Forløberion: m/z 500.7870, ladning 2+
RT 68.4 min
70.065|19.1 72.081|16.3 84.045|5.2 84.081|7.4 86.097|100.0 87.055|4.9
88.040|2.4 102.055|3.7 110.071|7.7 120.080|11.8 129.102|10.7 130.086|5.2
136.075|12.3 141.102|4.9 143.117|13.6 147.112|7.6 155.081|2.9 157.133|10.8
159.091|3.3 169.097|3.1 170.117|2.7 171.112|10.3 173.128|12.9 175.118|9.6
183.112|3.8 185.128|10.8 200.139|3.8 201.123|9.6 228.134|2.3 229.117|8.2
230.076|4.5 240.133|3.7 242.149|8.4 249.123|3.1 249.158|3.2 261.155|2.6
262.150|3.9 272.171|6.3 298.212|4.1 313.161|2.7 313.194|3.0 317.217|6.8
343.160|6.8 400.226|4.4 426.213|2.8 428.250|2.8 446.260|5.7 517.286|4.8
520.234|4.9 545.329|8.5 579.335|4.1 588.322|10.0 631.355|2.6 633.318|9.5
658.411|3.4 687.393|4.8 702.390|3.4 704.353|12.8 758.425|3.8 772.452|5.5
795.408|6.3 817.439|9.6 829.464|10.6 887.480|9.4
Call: IDNIVEGIK - 99%
Modified residues: none; Intensity explained: 45%; Cleavages seen: 7 of 8; Organism: Mytilus edulis
Peak labels:
ion	m/z
y1	147.112
y3	317.217
y4	446.260
y5	545.329
y6	658.411
y7	772.452
y8	887.480
b2	229.117
b3	343.160
y1-H2O	129.102
y1-NH3	130.086
y4-H2O	428.250
a2	201.123
immonium V	72.081
immonium E-H2O	84.045
immonium K-NH3	84.081
immonium L/I	86.097
immonium N	87.055
immonium D	88.040
immonium E	102.055

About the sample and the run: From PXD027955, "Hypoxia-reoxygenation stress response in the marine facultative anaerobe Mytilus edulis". Species: Mytilus edulis. Conditions of this sample: material: digestive gland mitochondria; extract: phosphoprotein enrichment; treatment: normoxic control. enzyme=trypsin. Instrument of acquisition: Q Exactive.